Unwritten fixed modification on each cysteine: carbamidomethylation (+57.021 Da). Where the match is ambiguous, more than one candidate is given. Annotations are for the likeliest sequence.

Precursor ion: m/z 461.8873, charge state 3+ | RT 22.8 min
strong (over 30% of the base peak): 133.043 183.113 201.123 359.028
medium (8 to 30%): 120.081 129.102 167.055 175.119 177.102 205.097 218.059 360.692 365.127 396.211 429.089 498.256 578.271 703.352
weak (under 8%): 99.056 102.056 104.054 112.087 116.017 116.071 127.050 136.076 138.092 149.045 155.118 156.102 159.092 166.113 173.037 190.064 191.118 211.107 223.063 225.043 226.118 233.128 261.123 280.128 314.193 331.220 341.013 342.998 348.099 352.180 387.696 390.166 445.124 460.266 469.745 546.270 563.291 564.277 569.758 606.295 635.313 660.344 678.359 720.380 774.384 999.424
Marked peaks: y1 +R = 175.119 | y2 +R = 331.220 | y2²⁺ = 166.113 | y3 +E = 460.266 | y5 +PY = 720.380 | y5²⁺ = 360.692 | y6²⁺ +A = 396.211 | y7²⁺ +F = 469.745 | y8²⁺ +G = 498.256 | y9²⁺ +C = 578.271 | y2-NH3 = 314.193 | y4-NH3 = 606.295 | y5-NH3 = 703.352 | y5-NH3²⁺ = 352.180 | y6-NH3 = 774.384 | y6-NH3²⁺ = 387.696 | y9-NH3²⁺ = 569.758 | b2-H2O = 211.107 | a1 = 102.056 | a2 = 201.123 | int. GF-CO = 177.102 | int. CG-CO = 190.064 | int. GF = 205.097 | int. CG = 218.059 | int. PY-CO = 233.128 | int. PY = 261.123 | int. CGF = 365.127 | int. PYE = 390.166 | int. PYER = 546.270 | immonium R-NH3 = 112.087 | immonium F = 120.081 | immonium C(cam) = 133.043 | immonium Y = 136.076
Top hit: EVCGFAPYERR [99%]
PTMs: only the fixed ones
Chemical formula: C60H90N18O18S
Calculated mass: 1382.6401 Da
Mass error: -0.0 ppm
Explained intensity: 57%
Cleavages seen: 8 of 10
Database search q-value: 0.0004
Precursor neutral mass: 1382.640 Da

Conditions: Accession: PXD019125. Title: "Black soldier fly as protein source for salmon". This one is from Salmo salar. Recorded for this sample: material: skin mucus; time: 7 weeks of feeding. Cleavage enzyme: trypsin. Instrument: Q Exactive, HCD.